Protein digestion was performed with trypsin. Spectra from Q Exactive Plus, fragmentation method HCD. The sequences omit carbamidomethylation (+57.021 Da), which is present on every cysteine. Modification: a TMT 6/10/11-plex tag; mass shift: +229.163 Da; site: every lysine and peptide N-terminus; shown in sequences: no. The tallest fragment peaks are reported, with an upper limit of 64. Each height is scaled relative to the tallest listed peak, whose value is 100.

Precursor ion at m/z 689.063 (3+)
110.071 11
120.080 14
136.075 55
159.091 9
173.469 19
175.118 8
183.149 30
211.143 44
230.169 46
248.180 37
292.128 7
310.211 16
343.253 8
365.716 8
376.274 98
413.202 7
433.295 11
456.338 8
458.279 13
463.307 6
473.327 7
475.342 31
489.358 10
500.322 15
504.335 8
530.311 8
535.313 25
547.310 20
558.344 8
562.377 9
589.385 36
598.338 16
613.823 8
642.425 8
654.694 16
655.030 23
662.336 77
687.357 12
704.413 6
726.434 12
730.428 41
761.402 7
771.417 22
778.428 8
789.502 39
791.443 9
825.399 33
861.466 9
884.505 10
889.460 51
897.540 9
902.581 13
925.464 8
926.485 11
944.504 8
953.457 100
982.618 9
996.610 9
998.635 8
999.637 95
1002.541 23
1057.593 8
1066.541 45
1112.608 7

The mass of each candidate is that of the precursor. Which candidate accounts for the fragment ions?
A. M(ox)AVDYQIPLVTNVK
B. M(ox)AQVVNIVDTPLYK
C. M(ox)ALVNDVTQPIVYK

A
b and y ions that find a matching peak: 12 for A, 1 for B and 2 for C.

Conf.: 0.99
Interpreted peaks:
- b6, 953.457
- y1, 376.274
- y7, 999.637
- b4, 662.336
- imm Y, 136.075
- b6-CH4SO, 889.460
- tag ion, 230.169
- b7, 1066.541
- IP internal, 211.143
- y5, 789.502
- y3, 589.385
- b5, 825.399
- y2, 475.342
- IP-CO internal, 183.149
- b7-CH4SO, 1002.541
- b3, 547.310
- PLV internal, 310.211
- b4-CH4SO, 598.338
- y7^2+, 500.322
- y6, 902.581
- y7-NH3, 982.618
- a6, 925.464
- YQ internal, 292.128
- b5-CH4SO, 761.402